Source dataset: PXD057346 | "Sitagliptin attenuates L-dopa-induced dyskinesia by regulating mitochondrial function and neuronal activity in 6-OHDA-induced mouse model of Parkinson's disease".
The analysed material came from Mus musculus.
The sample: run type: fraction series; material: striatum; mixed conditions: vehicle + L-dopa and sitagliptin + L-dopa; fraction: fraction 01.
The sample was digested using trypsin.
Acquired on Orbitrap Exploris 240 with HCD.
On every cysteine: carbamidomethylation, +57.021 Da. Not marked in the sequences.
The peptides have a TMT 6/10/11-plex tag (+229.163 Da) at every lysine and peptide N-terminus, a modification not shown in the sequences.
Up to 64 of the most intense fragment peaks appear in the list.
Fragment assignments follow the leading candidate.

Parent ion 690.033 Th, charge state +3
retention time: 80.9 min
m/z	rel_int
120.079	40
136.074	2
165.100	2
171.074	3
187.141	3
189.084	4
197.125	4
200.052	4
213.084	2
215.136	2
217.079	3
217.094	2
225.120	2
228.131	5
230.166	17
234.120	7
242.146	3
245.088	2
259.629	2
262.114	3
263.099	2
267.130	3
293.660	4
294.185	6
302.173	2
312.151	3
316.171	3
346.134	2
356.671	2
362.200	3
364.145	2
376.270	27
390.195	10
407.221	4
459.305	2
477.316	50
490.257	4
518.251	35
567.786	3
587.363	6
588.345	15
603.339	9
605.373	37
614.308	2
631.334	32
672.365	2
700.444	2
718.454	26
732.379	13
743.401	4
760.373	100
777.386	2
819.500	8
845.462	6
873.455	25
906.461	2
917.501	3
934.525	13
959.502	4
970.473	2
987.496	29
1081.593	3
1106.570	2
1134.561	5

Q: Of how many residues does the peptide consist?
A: A total of 13 residues.

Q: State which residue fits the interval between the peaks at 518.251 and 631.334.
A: Measured gap 113.083 versus residue mass 113.084: a match to leucine or isoleucine (L/I).

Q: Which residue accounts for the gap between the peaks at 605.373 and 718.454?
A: Between the peaks lies a gap of 113.081, matching leucine or isoleucine (L/I), for which the residue mass is 113.084.

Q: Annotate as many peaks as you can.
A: 376.27 y(1) +K, 477.32 y(2) +T, 605.37 y(3) +Q, 718.45 y(4) +L, 819.50 y(5) +T, 934.53 y(6) +N(deam), 1081.59 y(7) +F, 390.20 b(1) +C, 518.25 b(2) +Q, 631.33 b(3) +L, 760.37 b(4) +E, 873.46 b(5) +I, 987.50 b(6) +N, 1134.56 b(7) +F, 459.31 y(2)-H2O, 587.36 y(3)-H2O, 588.35 y(3)-NH3, 294.19 y(3)-H2O++, 700.44 y(4)-H2O, 917.50 y(6)-NH3, 614.31 b(3)-NH3, 970.47 b(6)-NH3, 362.20 a(1), 490.26 a(2), 603.34 a(3), 732.38 a(4), 845.46 a(5), 959.50 a(6), 1106.57 a(7), 187.14 int TL-CO, 189.08 int N(deam)T-CO, 197.13 int TL-H2O, 215.14 int TL, 217.08 int N(deam)T, 228.13 int IN, 234.12 int NF-CO, 242.15 int QL, 262.11 int NF, 263.10 int FN(deam), 346.13 int FN(deam)T-H2O, 364.15 int FN(deam)T, 120.08 F immonium, 230.17 whole tag

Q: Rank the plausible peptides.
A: CQLEINFN(deam)TLQTK
ID confidence: almost certain, 99%
Other possibilities: n/a

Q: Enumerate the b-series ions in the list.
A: b1, b2, b3, b4, b5, b6 and b7.